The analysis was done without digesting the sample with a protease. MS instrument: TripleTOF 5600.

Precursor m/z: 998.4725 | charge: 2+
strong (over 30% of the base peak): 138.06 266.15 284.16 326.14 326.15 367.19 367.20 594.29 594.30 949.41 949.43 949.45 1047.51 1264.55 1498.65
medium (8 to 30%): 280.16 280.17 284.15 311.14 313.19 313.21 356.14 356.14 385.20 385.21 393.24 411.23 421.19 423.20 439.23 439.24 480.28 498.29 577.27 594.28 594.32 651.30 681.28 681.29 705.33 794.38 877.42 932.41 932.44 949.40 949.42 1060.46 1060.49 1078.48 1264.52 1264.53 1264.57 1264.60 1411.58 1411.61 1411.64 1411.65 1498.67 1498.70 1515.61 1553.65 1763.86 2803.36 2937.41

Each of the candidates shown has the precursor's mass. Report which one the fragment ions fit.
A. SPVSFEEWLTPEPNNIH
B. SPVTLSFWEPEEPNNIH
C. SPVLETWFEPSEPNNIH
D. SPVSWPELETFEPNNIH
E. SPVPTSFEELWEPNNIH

Pick B, SPVTLSFWEPEEPNNIH. b and y ions matched: 2 for A, 10 for B, 2 for C, 2 for D and 2 for E.

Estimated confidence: confident
Assigned peaks:
* 266.15 = b3-H2O
* 284.16 = b3
* 326.15 = internal-PNN
* 356.14 = internal-EPE
* 367.20 = b4-H2O
* 385.21 = b4
* 421.19 = internal-SFW
* 439.23 = internal-PNNI
* 480.28 = b5-H2O
* 498.29 = b5
* 577.27 = y5-NH3
* 594.30 = y5
* 705.33 = y6-H2O
* 932.41 = y8-NH3
* 949.43 = y8
* 1047.51 = b9
* 1060.46 = y9-H2O
* 1078.48 = y9
* 1264.57 = y10
* 1411.64 = y11
* 1498.67 = y12